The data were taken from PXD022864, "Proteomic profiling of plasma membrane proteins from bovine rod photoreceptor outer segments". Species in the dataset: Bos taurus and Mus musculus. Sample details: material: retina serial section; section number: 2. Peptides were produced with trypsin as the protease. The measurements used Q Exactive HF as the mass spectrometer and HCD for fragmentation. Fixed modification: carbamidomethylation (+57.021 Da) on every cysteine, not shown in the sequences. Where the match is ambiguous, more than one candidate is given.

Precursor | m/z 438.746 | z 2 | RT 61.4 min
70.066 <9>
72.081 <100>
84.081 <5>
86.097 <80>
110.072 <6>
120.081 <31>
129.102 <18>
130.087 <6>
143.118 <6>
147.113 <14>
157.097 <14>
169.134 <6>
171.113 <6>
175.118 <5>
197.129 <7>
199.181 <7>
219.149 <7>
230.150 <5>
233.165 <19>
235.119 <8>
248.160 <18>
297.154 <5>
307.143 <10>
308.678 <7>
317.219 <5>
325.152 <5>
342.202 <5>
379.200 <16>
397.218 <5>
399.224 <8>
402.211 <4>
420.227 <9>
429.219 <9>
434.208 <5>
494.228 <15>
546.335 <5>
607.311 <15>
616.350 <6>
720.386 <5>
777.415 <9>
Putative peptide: VGLLDMTK, 99%
Monoisotopic mass: 875.4786 Da
Share of listed intensity explained: 64%
Cleavages seen: 7 of 7
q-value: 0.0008
Neutral mass: 875.477 Da
Fragment matches: 147.11 = y1 | 248.16 = y2 | 379.20 = y3 | 494.23 = y4 | 607.31 = y5 | 777.42 = y7 | 157.10 = b2 | 130.09 = y1-NH3 | 230.15 = y2-H2O | 129.10 = a2 | 143.12 = internal GL-CO | 171.11 = internal GL | 342.20 = internal LLD | 399.22 = internal GLLD | 72.08 = imm. V | 84.08 = imm. K-NH3 | 86.10 = imm. L/I